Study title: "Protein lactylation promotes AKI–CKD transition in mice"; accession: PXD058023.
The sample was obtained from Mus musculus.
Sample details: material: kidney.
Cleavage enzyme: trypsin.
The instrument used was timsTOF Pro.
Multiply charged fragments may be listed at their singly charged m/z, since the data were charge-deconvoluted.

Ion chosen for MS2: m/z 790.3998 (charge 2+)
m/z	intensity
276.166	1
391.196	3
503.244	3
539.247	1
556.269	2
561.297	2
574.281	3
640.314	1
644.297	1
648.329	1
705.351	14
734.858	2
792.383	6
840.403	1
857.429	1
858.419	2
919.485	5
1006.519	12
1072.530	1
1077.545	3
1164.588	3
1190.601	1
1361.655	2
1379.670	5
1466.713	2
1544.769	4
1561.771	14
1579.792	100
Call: LSTNSASK(hib)GSAVDTR (0.90)
Modified residues: hydroxyisobutyrylation on K8
Theoretical neutral mass: 1578.7849 Da
Precursor error: +0.1 ppm
Explained intensity: 84%
Backbone bonds with an ion: 11 of 14
Protein match: Amino acid transporter heavy chain SLC3A1 (Slc3a1, Q91WV7)
Measured neutral mass: 1578.785 Da
Fragment annotation:
276.17 → y2
391.20 → y3
503.24 → b5
556.27 → b6-H2O
561.30 → y5
574.28 → b6
648.33 → y6
705.35 → y7
857.43 → b8-H2O
858.42 → b8-NH3
919.49 → y8
1006.52 → y9
1072.53 → b11-H2O
1077.55 → y10
1164.59 → y11
1361.66 → y13-H2O
1379.67 → y13
1466.71 → y14
1579.79 → precursor